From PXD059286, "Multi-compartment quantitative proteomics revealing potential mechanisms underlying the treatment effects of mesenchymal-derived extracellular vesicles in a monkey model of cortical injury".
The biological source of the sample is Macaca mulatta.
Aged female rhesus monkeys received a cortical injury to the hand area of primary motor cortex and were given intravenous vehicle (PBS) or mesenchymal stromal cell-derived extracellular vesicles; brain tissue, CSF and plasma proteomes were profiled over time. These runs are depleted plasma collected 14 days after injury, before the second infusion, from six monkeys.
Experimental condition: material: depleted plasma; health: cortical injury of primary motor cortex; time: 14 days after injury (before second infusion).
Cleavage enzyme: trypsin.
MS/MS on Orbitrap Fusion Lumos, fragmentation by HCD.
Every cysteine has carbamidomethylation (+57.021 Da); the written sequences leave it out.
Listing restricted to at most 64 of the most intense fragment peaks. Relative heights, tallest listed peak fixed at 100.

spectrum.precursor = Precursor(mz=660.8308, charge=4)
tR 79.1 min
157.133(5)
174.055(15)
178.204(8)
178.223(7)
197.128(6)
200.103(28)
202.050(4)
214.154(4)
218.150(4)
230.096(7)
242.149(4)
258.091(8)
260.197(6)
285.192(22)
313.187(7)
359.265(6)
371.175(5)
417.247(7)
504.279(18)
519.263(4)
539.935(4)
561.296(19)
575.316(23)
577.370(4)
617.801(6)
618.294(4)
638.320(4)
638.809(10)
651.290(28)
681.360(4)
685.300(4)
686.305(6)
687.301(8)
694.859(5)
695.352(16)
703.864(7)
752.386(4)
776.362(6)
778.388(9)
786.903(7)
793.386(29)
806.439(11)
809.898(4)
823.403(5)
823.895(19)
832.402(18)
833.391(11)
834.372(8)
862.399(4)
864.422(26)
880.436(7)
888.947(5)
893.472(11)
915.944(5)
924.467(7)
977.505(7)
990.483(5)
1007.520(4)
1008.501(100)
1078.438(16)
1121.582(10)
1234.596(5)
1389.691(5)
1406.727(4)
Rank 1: QYQGHLAVTTHGLPCLAW[+31.9898]ASAQAK
Confidence: 40%
Also possible: none
Observed mass: 2639.294 Da
Matched peaks: 793.386 y7; 864.422 y8; 575.316 y6; 823.895 b15-17^2; 832.402 b15^2; 504.279 y5; 695.352 b13-17^2; 638.809 b12-17^2; 703.864 b13^2; 924.467 b17^2; 880.436 b8-17; 977.505 y9; 417.247 y4; 776.362 y7-17; 617.801 y11^2; 1389.691 b13-17; 371.175 int(LPC); 823.403 b15-18^2; 1234.596 y11; 888.947 b16^2; 694.859 b13-18^2; 218.150 y2; 752.386 b14^2; 638.320 b12-18^2; 1406.727 b13